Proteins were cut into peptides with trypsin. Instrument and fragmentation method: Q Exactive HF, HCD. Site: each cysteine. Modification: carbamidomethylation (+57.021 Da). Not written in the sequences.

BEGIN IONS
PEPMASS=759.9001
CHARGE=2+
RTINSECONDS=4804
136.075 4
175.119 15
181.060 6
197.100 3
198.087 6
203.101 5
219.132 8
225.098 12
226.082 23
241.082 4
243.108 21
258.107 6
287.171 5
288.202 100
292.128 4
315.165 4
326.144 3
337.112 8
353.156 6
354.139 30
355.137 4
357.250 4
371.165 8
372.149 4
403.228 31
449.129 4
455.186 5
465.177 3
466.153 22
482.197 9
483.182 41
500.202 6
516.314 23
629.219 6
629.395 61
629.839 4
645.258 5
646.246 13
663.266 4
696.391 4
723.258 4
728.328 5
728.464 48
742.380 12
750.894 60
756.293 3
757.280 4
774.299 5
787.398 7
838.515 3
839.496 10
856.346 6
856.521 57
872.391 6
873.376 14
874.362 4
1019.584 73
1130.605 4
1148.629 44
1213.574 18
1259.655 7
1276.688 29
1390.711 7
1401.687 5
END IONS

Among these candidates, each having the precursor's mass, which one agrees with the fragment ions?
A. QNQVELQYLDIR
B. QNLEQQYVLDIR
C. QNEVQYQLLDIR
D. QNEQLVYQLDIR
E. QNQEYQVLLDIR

QNQEYQVLLDIR (E). Matched b and y ions per candidate: 9 for A, 7 for B, 9 for C, 10 for D and 15 for E.

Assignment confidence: 99%
Fragment assignments:
136.075 Imm-Y
175.119 y1
225.098 b2-H2O
226.082 b2-NH3
243.108 b2
258.107 internal QE
288.202 y2
292.128 internal YQ
353.156 b3-H2O
354.139 b3-NH3
371.165 b3
372.149 internal NQE
403.228 y3
482.197 b4-H2O
483.182 b4-NH3
500.202 b4
516.314 y4
629.395 y5
629.839 y10-H2O(2+)
645.258 b5-H2O
646.246 b5-NH3
663.266 b5
728.464 y6
750.894 p-H2O(2+)
774.299 b6-NH3
838.515 y7-H2O
839.496 y7-NH3
856.521 y7
872.391 b7-H2O
873.376 b7-NH3
1019.584 y8
1130.605 y9-H2O
1148.629 y9
1213.574 b10-H2O
1259.655 y10-NH3
1276.688 y10
1390.711 y11